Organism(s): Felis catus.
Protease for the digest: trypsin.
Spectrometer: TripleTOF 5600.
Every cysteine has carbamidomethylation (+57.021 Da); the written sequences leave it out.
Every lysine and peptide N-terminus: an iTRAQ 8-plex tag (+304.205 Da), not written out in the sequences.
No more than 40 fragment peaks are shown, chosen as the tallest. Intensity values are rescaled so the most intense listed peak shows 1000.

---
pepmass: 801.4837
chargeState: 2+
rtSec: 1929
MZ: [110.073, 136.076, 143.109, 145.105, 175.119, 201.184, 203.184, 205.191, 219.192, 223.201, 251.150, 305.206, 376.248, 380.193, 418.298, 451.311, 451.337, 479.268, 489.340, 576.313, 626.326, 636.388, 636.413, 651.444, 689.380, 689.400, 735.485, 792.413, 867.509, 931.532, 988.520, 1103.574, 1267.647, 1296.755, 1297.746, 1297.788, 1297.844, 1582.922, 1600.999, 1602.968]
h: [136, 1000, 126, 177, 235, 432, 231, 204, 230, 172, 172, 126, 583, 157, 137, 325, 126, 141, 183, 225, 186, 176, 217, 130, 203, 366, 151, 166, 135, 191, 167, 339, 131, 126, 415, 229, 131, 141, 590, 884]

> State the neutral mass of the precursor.
1600.953 Da. Working: subtract the proton mass 1.00728 from the m/z, then multiply by 2.

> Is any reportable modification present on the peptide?
No, nothing to report.

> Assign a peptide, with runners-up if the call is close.
ALFVSELSK
Probability correct: 0.99

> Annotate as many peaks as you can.
b1 = 376.25, y1 = 451.31, b3 = 636.41, b2 = 489.34, b4 = 735.49, y5 = 867.51, y3 = 651.44

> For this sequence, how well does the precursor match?
The mass error is -7.6 ppm, as the calculated m/z is 801.4898.

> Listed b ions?
b1, b2, b3 and b4.

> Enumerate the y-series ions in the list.
y1, y3 and y5.

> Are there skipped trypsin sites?
No missed sites.